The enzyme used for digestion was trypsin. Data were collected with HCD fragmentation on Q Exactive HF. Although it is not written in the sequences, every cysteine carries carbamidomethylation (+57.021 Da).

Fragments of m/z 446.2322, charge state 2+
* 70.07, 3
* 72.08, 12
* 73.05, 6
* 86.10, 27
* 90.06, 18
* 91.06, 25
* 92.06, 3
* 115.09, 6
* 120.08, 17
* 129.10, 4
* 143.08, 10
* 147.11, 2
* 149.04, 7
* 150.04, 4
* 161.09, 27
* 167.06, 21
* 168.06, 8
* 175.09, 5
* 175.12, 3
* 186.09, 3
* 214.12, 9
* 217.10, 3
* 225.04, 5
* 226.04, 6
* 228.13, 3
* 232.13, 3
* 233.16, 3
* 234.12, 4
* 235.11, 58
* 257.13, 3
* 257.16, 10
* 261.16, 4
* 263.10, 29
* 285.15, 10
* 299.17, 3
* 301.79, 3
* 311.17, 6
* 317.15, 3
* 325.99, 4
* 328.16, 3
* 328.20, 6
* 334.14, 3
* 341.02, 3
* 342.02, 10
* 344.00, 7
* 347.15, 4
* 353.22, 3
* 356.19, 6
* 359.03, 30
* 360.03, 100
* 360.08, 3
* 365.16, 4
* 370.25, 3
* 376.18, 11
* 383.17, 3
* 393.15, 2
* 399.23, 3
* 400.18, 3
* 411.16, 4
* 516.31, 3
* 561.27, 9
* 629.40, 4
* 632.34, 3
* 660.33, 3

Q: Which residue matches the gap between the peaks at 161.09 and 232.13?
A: They sit 71.04 apart, and that matches alanine (A) (residue mass 71.04).

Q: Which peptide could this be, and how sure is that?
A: DFLAGGVAAA (99%)

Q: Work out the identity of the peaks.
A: 72.08 [imm. V]; 86.10 [imm. L/I]; 90.06 [y1]; 120.08 [imm. F]; 143.08 [y2-H2O]; 161.09 [y2]; 186.09 [internal-AGG]; 214.12 [y3-H2O]; 228.13 [internal-GVA]; 232.13 [y3]; 235.11 [a2]; 263.10 [b2]; 285.15 [internal-AGGV]; 299.17 [internal-LAGG]; 376.18 [b3]; 561.27 [b6]; 632.34 [a7]; 660.33 [b7]